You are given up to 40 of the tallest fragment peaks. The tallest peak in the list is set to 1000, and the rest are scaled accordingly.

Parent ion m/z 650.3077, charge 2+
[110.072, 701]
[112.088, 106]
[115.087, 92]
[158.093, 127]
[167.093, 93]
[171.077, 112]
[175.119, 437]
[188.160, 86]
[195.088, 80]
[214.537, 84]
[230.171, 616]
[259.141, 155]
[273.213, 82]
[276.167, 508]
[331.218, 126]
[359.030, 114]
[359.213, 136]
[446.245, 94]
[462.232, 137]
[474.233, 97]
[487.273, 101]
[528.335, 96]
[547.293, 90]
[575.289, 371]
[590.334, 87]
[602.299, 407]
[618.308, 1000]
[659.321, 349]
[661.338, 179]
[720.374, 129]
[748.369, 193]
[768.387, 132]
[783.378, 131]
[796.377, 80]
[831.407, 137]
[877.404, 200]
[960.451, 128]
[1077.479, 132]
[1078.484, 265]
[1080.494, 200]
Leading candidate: (tmt)-ESTNSM(ox)ETR (near certain)
PTMs: a TMT 6/10/11-plex tag on the N-terminus and oxidation on M6; Elemental formula: C47[13C]4H87N14[15N]O22S; Calculated monoisotopic mass: 1298.5975 Da; Precursor error: +2.5 ppm; Matched intensity: 52%; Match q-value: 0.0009; Observed mass: 1298.601 Da; Stretches of unproven order: M6-E7
Fragment ions:
- R-17 immonium, 112.088
- y1-17, 158.093
- y1, 175.119
- intact tag, 230.171
- y2-17, 259.141
- y2, 276.167
- a1, 331.218
- b1, 359.213
- b2, 446.245
- b3, 547.293
- precursor-64^2, 618.308
- b4, 661.338
- a5, 720.374
- b5, 748.369
- b6-64, 831.407
- y8-64, 877.404
- b7-64, 960.451

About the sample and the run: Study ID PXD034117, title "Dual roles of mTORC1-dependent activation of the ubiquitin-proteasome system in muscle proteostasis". Derived from Mus musculus. Recorded for this sample: material: skeletal muscle. enzyme=trypsin. Tandem mass spectra were obtained on Q Exactive HF.